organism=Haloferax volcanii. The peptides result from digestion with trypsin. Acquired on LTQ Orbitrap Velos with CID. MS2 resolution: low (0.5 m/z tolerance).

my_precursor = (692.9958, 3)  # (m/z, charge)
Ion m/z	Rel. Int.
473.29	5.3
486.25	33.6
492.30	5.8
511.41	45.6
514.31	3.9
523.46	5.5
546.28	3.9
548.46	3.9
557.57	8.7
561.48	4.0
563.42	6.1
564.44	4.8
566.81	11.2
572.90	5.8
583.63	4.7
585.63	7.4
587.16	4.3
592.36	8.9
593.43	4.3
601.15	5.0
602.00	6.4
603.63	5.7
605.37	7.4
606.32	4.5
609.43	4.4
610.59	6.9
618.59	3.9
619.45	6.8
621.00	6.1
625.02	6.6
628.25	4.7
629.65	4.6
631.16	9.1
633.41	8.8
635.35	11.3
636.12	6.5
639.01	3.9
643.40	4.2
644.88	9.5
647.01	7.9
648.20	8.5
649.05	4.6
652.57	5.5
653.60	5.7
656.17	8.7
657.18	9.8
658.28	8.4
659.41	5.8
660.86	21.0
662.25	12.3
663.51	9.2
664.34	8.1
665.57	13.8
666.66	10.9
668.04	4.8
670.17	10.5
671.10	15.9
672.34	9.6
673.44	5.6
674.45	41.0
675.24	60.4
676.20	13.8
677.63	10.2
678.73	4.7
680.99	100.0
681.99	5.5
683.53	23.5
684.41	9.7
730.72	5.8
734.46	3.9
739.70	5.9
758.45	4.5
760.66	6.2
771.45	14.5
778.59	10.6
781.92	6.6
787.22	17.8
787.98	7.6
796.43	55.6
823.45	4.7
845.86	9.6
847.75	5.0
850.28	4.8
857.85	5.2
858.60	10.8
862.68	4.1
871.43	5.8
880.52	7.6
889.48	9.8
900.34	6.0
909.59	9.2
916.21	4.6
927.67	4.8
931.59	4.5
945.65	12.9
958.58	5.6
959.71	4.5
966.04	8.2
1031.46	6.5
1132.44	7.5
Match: DALDAGHTSYTSSN(+0.98)GIPELK
Certainty: high, 95%
Modified residues: deamidation on N14; Chemical formula: C88H137N23O35; Theoretical neutral mass: 2075.9647 Da; Precursor mass error: +0.4 ppm; Bonds covered: 8 of 19
Annotation:
796.43 y15++ or b16++
486.25 y4 or b5
771.45 y7
945.65 y9
662.25 b7-H2O
566.81 b11++
858.60 y8
889.48 y17++
644.88 b13-H2O++
909.59 b18++
631.16 y18+++
966.04 b19++
1132.44 b11
1031.46 b10